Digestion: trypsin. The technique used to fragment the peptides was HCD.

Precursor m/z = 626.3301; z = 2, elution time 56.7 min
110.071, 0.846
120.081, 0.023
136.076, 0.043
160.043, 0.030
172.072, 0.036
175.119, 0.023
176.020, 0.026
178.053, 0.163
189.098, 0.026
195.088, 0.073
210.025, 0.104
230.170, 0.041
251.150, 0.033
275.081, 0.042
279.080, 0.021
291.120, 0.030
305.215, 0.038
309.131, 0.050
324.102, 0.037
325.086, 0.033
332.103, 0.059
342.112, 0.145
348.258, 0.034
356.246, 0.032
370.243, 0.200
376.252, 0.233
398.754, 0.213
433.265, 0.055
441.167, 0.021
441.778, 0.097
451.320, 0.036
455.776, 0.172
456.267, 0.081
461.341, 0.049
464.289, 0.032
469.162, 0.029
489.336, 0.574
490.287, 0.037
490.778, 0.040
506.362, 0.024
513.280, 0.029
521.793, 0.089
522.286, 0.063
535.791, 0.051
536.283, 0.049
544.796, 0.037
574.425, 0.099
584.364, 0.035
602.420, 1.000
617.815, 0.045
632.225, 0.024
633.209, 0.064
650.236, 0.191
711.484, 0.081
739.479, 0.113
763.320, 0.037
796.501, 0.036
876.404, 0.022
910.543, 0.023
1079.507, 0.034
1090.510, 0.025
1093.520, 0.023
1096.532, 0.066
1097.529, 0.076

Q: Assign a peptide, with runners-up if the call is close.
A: (tmtpro)-ALLHGNC(cam)Y [confident]

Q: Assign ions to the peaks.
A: 342.112: y2 +C(cam)Y | 650.236: y5 +HGN | 763.320: y6 +L | 876.404: y7 +L | 376.252: b1 +(tmtpro)-A | 489.336: b2 +L | 602.420: b3 +L | 739.479: b4 +H | 370.243: b4²⁺ | 796.501: b5 +G | 398.754: b5²⁺ | 910.543: b6 +N | 455.776: b6²⁺ | 535.791: b7²⁺ +C(cam) | 324.102: y2-H2O | 633.209: y5-NH3 | 348.258: a1 | 461.341: a2 | 574.425: a3 | 711.484: a4 | 617.815: p-NH3²⁺ | 172.072: int. GN | 195.088: int. HG | 251.150: int. LH | 275.081: int. NC(cam) | 309.131: int. HGN | 332.103: int. GNC(cam) | 469.162: int. HGNC(cam) | 110.071: imm. H | 136.076: imm. Y | 305.215: whole tag